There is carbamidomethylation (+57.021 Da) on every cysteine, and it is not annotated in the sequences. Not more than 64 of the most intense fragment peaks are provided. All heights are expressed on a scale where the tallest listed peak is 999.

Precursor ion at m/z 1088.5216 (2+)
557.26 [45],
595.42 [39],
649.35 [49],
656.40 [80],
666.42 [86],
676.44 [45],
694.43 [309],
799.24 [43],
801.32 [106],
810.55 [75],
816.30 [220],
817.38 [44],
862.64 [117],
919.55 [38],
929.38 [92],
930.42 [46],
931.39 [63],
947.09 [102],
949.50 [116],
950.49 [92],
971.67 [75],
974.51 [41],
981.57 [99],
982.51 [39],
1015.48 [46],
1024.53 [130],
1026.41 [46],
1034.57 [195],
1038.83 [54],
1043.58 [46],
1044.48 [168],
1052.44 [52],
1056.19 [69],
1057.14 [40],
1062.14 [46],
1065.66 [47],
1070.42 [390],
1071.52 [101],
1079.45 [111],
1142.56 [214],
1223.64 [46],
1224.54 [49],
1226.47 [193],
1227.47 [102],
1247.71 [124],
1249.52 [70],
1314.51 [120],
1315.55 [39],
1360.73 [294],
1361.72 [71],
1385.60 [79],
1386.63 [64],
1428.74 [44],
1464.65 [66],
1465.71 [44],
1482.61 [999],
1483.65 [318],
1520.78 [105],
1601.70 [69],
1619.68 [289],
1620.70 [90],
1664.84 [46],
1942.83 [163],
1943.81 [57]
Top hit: VSSLAVHPAGDNVICGSYDSK [99%]
Chemical formula: C92H146N26O33S; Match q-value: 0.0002; Cleavage: one end was not made by the enzyme
Assignments: 557.26 b6, 656.40 y6, 666.42 a7, 676.44 b7-H2O, 694.43 b7, 799.24 y7-NH3, 801.32 y15-H2O++, 810.55 y15++, 816.30 y7, 817.38 y7 iso1, 862.64 b9, 919.55 b10, 929.38 y8, 930.42 y8 iso1, 1015.48 b20++, 1034.57 b11, 1079.45 prec-H2O++, 1142.56 y10, 1247.71 b13, 1314.51 y12, 1315.55 y12 iso1, 1360.73 b14, 1361.72 b14 iso1, 1385.60 y13, 1386.63 y13 iso1, 1464.65 y14-H2O, 1482.61 y14, 1483.65 y14 iso1, 1520.78 b15, 1601.70 y15-H2O, 1619.68 y15, 1620.70 y15 iso1, 1664.84 b17, 1942.83 b19, 1943.81 b19 iso1

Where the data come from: Experimental condition: run type: standard; material: synthetic tryptic peptide pool. Spectra from Orbitrap Fusion ETD, fragmentation method CID. Fragment m/z values are accurate only to about 0.5. The sample consists of synthetic peptides.